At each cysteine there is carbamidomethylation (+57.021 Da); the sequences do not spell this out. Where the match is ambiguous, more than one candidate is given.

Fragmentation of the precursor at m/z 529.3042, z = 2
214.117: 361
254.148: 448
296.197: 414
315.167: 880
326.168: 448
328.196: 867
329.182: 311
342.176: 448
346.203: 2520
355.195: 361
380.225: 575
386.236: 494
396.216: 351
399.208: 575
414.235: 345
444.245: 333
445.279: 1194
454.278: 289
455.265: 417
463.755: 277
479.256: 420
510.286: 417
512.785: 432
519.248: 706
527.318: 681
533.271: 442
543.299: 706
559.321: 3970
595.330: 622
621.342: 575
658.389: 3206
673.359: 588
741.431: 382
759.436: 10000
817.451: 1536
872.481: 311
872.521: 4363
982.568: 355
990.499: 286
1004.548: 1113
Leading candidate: GQLTVNVQAK
Chance of being right: 0.99
Modified residues: none; Formula: C45H80N14O15; Theoretical neutral mass: 1056.5928 Da; Share of listed intensity explained: 63%; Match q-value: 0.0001; Organism: Caulobacter vibrioides; Observed mass: 1056.594 Da; Residues the ladder does not order: G1-Q2, V7-K10
Explained peaks: 214.117 internal VN, 315.167 internal TVN, 328.196 y3-H2O, 329.182 y3-NH3, 342.176 internal NVQ, 380.225 y7^2+, 414.235 internal TVNV, 445.279 y4, 559.321 y5, 658.389 y6, 741.431 y7-H2O, 759.436 y7, 872.521 y8, 982.568 y9-H2O

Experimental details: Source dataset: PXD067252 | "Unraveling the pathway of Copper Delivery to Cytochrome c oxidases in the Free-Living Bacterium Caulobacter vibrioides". Source organism: Caulobacter vibrioides NA1000. Digested with trypsin. Note that the instrument was timsTOF Pro.